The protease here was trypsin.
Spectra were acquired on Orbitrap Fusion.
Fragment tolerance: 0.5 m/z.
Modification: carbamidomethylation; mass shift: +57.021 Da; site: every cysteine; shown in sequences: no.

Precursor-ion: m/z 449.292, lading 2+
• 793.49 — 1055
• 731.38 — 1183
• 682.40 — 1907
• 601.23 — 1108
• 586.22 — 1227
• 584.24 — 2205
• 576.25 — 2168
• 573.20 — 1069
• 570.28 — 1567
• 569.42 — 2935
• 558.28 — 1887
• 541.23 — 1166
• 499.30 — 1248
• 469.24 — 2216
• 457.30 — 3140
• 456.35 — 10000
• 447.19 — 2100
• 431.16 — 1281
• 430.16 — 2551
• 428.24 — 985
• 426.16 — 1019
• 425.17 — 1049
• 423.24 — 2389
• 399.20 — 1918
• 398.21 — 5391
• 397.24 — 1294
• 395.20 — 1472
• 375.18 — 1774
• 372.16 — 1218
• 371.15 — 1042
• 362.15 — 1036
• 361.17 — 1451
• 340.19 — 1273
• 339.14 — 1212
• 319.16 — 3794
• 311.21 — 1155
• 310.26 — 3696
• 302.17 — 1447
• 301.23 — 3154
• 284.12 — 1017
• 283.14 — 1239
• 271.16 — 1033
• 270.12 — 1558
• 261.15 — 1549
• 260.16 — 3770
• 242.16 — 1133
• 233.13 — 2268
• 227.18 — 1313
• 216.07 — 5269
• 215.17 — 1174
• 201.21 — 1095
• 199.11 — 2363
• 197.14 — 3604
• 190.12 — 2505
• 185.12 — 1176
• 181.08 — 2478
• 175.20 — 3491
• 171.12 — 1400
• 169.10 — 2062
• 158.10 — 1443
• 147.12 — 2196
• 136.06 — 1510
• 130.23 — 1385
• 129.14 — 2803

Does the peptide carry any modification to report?
No, there is none to report.

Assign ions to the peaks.
m/z 147.12: y(1)
m/z 260.16: y(2)
m/z 456.35: y(4)
m/z 569.42: y(5)
m/z 682.40: y(6)
m/z 216.07: b(2)
m/z 129.14: y(1)-H2O
m/z 242.16: y(2)-H2O
m/z 793.49: y(7)-NH3
m/z 199.11: b(2)-NH3
m/z 301.23: a(3)
m/z 457.30: y(4) 13C

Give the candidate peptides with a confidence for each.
{"SQILPVLK": "very strong"}

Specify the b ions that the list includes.
b2.